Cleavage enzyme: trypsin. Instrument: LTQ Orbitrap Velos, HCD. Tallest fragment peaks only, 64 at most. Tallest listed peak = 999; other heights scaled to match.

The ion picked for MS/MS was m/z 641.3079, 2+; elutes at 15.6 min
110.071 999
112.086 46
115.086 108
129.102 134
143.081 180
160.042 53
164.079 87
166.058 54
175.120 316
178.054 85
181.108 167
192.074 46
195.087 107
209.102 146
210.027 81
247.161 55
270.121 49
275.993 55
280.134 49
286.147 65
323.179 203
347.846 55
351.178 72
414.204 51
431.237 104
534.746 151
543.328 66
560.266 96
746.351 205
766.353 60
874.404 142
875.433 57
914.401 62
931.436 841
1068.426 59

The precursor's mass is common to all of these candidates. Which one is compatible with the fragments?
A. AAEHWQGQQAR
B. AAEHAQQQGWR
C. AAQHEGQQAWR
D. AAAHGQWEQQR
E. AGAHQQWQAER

Answer: D

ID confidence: 99%
Labelled peaks: 110.071 = immonium H | 112.086 = immonium R-NH3 | 115.086 = a2 | 143.081 = b2 | 175.120 = y1 | 181.108 = int AH-CO | 195.087 = int HG | 209.102 = int AH | 286.147 = y2-NH3 | 351.178 = b4 | 414.204 = y3-NH3 | 431.237 = y3 | 534.746 = y8^2 | 746.351 = y5 | 874.404 = y6 | 914.401 = y7-NH3 | 931.436 = y7